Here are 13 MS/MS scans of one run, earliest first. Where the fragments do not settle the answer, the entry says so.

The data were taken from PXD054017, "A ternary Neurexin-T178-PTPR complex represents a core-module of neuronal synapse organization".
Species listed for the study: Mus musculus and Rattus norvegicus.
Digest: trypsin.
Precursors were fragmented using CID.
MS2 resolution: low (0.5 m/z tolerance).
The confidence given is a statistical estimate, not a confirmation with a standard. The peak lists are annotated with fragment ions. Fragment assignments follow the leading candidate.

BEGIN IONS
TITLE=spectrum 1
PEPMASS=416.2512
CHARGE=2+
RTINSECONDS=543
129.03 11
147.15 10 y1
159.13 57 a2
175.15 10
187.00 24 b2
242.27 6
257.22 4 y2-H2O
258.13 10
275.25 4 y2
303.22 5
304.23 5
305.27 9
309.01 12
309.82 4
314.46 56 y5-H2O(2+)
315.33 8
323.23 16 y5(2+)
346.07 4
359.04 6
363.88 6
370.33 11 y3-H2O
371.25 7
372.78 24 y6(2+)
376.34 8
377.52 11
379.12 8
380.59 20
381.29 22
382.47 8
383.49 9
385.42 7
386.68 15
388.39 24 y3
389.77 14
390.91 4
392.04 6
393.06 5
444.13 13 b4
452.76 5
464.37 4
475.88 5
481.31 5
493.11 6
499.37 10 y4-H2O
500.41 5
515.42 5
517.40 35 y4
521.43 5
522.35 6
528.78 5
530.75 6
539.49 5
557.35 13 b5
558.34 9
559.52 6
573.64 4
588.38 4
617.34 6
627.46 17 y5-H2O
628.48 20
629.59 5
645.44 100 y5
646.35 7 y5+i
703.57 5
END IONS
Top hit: SVQEIKK, 90%
Mass error: +2.0 ppm; Matched intensity: 54%

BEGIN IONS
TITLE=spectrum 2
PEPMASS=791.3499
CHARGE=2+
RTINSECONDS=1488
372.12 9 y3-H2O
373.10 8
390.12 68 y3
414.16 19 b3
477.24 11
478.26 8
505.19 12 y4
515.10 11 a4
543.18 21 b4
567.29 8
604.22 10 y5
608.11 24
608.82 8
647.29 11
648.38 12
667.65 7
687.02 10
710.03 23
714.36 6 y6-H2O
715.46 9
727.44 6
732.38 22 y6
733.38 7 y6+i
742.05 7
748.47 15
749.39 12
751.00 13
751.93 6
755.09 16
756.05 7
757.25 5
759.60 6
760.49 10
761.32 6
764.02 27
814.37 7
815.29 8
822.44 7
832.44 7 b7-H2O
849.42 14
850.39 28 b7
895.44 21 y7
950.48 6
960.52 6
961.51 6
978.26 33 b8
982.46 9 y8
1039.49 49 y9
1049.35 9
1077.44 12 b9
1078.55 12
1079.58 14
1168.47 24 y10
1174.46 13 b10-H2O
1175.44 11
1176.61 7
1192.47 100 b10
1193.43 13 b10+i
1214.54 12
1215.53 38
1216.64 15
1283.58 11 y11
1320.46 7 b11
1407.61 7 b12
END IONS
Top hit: (+27.99)-NRDEGSYQVDQSR, 85%; else something unlisted, 15%
Mass error: +2.4 ppm; Matched intensity: 54%

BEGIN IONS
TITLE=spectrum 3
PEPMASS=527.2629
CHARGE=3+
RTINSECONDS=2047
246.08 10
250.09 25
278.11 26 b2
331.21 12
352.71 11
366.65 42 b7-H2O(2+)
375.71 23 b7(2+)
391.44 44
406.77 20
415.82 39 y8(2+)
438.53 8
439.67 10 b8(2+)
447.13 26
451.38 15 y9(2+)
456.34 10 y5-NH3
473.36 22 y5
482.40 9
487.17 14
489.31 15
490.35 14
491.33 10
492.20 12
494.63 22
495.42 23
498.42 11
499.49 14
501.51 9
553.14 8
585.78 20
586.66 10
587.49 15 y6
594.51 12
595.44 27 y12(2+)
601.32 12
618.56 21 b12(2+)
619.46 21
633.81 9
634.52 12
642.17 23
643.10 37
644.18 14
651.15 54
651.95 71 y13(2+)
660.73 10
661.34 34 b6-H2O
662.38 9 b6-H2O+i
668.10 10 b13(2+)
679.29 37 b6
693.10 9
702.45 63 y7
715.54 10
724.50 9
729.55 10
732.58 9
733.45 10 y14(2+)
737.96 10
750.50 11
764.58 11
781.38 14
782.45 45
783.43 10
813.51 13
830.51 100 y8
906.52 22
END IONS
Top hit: NYISNSAQS(+27.99)NGAVVK, 90%
Mass error: +1.9 ppm; Matched intensity: 44%

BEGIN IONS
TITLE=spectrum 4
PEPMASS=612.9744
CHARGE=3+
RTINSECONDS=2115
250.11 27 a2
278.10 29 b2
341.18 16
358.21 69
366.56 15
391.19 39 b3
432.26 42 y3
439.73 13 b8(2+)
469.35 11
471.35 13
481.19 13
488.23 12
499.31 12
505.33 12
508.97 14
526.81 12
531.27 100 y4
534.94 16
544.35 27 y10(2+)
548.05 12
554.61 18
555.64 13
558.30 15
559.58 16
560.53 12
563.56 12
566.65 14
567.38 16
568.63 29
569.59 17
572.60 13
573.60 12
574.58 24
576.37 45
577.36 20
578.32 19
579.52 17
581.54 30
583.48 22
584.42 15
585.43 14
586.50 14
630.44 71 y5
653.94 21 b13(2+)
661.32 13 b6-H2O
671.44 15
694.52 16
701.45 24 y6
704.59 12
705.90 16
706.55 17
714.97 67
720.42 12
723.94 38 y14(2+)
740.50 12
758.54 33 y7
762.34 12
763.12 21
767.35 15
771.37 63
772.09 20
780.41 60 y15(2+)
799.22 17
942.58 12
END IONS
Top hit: NYISNSAQSNGAVVK(+27.99)EK, 80%; else something unlisted, 20%

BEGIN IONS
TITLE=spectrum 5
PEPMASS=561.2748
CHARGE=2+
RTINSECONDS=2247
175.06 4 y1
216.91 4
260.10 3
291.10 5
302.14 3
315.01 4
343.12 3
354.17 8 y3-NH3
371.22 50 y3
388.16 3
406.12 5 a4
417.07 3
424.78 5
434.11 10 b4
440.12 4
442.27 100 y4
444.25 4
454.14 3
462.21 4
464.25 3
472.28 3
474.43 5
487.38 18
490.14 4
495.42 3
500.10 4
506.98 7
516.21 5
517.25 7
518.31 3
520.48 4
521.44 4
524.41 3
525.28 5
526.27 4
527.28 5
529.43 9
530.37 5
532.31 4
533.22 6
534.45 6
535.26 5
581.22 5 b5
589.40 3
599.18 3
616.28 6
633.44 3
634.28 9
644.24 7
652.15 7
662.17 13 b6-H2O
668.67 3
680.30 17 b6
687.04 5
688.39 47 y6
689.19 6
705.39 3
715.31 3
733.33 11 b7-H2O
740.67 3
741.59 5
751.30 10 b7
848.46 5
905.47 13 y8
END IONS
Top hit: (+27.99)-TSGC(+57.02)FVAPVR, 50%; else TS(+27.99)GC(+57.02)FVAPVR, 25%; else T(+27.99)SGC(+57.02)FVAPVR, 15%
The doubt is over which residue is modified.

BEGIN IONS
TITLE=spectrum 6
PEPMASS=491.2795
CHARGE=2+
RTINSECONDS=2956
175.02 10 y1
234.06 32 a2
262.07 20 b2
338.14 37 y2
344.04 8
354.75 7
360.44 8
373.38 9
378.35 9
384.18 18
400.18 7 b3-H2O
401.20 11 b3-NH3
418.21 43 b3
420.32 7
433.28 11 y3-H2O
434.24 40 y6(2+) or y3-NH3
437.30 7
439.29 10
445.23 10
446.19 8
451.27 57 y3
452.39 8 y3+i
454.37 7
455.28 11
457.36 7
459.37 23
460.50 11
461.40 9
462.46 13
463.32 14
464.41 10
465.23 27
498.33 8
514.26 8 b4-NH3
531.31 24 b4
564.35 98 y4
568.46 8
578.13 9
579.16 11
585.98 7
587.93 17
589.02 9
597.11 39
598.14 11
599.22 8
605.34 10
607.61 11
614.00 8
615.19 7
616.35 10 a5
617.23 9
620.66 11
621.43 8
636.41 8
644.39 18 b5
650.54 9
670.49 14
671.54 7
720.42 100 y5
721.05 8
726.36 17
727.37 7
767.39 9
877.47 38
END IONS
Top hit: NFK(+27.99)IIYR, 90%
Mass error: +0.1 ppm; Matched intensity: 50%

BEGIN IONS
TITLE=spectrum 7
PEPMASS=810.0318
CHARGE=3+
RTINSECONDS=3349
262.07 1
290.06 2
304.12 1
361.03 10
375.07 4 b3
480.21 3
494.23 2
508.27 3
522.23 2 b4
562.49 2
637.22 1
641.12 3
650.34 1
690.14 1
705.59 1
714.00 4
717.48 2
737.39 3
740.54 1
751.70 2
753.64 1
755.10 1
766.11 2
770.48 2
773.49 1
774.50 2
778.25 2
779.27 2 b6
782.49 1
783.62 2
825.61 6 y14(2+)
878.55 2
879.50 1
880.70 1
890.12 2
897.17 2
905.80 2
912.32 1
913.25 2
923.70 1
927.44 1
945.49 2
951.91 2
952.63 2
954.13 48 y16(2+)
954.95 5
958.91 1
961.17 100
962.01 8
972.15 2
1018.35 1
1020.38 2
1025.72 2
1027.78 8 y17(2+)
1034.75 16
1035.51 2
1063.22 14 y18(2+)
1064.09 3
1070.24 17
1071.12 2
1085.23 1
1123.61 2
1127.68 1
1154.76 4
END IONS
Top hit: C(+71.04)EAFPC(+57.02)PNTVDC(+57.02)FVSRPTEK, 40%; else something unlisted, 60%

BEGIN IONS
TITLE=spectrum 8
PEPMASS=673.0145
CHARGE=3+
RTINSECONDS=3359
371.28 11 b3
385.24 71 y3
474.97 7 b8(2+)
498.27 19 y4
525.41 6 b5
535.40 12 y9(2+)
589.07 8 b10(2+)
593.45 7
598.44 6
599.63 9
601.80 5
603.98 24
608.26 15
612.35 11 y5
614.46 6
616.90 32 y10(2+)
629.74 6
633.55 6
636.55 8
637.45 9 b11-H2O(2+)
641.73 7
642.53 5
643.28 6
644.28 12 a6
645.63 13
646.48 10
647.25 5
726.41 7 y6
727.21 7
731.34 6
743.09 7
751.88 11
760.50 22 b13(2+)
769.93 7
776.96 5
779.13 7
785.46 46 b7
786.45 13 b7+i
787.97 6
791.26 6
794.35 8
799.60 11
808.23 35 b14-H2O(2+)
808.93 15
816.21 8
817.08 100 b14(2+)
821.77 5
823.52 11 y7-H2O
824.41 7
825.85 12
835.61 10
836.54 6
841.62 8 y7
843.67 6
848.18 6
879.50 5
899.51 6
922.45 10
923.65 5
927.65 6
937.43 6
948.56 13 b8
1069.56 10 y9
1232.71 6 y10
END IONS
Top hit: RVDPGFIYNNN(+0.98)NNLPLR, 50%; else RVDPGFIYNNNN(+0.98)NLPLR, 30%; else RVDPGFIYNNNNN(+0.98)LPLR, 5%; else RVDPGFIYN(+0.98)NNNNLPLR, 5%
The doubt is over which residue is modified.

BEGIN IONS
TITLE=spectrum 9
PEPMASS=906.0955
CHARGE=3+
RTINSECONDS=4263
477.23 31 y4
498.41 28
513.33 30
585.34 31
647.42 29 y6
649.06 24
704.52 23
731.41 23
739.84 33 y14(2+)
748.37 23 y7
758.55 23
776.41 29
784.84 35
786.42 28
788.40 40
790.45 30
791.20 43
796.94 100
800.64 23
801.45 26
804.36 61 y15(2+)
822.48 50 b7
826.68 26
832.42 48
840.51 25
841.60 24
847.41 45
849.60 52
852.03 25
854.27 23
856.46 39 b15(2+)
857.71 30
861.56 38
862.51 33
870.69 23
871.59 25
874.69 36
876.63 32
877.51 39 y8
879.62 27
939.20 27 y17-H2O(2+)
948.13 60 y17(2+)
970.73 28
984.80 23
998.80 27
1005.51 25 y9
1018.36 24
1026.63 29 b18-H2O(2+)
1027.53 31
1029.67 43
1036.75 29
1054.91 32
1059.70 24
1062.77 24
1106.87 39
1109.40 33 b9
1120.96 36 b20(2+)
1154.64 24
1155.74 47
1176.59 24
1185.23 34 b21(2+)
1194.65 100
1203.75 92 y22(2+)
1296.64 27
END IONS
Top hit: YFPDVTVTWEVDGTTQT(+27.99)TGIENSK, 20%; else YFPDVTVTWEVDGTTQTT(+27.99)GIENSK, 10%; else something unlisted, 70%
The doubt is over which residue is modified.

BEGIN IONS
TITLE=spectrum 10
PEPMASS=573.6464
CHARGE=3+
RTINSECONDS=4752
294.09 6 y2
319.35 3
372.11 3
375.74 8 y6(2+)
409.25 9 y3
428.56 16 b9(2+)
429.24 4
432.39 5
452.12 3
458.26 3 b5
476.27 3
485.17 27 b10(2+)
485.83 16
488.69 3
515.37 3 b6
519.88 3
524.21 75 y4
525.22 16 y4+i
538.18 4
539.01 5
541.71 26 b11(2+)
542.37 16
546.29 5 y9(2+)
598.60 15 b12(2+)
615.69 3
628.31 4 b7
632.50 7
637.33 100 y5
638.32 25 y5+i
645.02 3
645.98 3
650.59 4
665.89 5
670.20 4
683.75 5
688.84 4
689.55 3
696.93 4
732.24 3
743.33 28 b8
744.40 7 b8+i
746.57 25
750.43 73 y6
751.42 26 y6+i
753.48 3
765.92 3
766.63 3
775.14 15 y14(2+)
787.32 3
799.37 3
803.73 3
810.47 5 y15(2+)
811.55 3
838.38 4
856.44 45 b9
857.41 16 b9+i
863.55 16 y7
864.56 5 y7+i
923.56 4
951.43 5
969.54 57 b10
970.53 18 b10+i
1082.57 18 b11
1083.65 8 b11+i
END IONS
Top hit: VAAS(+27.99)TGIDLLLLDDFK, 45%; else VAAST(+27.99)GIDLLLLDDFK, 25%; else (+27.99)-VAASTGIDLLLLDDFK, 20%
The doubt is over which residue is modified.

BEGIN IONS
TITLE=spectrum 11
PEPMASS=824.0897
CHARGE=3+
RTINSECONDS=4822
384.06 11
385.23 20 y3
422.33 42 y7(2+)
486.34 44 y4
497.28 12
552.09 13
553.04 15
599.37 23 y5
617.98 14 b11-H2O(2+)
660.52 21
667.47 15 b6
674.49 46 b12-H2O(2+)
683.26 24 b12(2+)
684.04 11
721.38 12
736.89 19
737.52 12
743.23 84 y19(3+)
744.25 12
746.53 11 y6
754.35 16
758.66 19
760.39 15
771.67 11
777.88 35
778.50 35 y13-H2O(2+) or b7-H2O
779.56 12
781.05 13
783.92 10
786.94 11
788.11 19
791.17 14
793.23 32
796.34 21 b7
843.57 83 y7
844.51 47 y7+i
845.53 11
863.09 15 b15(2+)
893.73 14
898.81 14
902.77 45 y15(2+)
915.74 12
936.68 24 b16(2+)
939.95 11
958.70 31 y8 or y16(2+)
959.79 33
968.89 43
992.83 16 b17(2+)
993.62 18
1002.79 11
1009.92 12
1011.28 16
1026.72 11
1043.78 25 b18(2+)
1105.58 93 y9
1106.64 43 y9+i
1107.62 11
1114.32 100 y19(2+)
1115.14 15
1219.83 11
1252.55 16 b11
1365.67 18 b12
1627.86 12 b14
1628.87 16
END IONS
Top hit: (+27.99)-QSPVNIETSHMIFDPFLTPLR, 75%; else QS(+27.99)PVNIETSHMIFDPFLTPLR, 10%
The doubt is over which residue is modified.

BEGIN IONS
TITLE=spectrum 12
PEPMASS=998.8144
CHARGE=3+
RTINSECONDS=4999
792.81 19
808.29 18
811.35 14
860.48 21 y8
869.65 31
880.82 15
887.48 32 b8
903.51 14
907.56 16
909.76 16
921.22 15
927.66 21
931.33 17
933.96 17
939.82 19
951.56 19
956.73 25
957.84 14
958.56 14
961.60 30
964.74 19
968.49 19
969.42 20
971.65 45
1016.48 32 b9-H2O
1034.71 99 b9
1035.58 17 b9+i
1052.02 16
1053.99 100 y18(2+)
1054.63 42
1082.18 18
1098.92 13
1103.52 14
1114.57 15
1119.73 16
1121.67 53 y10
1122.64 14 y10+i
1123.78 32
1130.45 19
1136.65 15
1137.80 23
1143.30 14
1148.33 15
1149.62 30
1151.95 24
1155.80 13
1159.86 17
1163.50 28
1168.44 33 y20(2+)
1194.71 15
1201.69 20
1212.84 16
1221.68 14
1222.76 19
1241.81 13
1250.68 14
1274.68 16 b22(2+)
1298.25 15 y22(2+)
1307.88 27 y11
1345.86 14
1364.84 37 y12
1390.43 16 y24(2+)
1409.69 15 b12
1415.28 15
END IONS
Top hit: LTPSEMDLFPDYGYGWFNTSLLLEGK with an M+1 precursor, 85%; else something unlisted, 15%
Matched intensity: 36%

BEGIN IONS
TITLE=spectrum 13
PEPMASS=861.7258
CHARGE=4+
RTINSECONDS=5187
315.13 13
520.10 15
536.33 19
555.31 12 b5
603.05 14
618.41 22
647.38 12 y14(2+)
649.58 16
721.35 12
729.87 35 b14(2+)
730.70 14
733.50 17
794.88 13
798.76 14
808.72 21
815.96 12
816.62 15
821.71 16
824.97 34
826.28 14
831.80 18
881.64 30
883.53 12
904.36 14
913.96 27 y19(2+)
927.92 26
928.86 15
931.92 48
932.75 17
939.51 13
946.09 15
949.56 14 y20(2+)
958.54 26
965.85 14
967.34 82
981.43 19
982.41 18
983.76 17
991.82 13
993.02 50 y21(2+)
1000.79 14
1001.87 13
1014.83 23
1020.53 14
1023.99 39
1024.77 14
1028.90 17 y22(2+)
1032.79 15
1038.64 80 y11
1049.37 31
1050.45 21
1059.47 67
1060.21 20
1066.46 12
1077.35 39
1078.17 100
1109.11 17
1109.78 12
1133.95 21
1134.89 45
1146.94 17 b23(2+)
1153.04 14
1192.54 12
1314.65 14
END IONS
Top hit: IQITVGETMLMGLASATGVYLAALPTPGGIQIAGK with an M+1 precursor, 60%; else something unlisted, 40%